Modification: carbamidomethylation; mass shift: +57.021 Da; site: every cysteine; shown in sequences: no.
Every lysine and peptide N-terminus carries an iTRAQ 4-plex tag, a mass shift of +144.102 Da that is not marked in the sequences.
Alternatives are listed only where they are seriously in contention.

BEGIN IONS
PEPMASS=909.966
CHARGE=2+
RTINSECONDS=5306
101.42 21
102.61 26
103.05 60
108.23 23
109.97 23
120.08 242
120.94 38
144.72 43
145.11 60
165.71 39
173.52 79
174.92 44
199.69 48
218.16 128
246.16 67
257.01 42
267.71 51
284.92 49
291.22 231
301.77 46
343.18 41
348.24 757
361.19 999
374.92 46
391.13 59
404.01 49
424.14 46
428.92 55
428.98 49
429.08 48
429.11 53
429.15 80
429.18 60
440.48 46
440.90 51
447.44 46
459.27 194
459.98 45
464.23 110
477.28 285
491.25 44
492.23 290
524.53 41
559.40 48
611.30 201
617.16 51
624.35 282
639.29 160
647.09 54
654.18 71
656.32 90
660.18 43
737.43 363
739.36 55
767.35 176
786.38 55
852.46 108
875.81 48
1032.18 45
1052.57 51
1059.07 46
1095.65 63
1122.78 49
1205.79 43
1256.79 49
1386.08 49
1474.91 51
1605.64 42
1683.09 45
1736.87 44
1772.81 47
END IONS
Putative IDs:
* TDMFQTVDLFEGK 0.99
Explained intensity: 65%
Bond coverage: 11 of 12
Taxon: Homo sapiens
Order taken from the database: T6-V7
Fragment matches:
imm. F	120.08
a1	218.16
b1	246.16
y1	291.22
b2-H2O	343.18
y2	348.24
b2	361.19
y3-H2O	459.27
a3	464.23
y3	477.28
b3	492.23
a4	611.30
y4	624.35
b4	639.29
y5	737.43
a5	739.36
b5	767.35
y6	852.46
y8	1052.57

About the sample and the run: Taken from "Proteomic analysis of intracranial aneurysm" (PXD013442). The sample material stems from Homo sapiens. Conditions of this sample: material: brain vessel tissue; groups in itraq mix: control and three intracranial aneurysm subgroups (pooled). The proteins had been digested by trypsin. Run on LTQ Orbitrap, fragmented with HCD.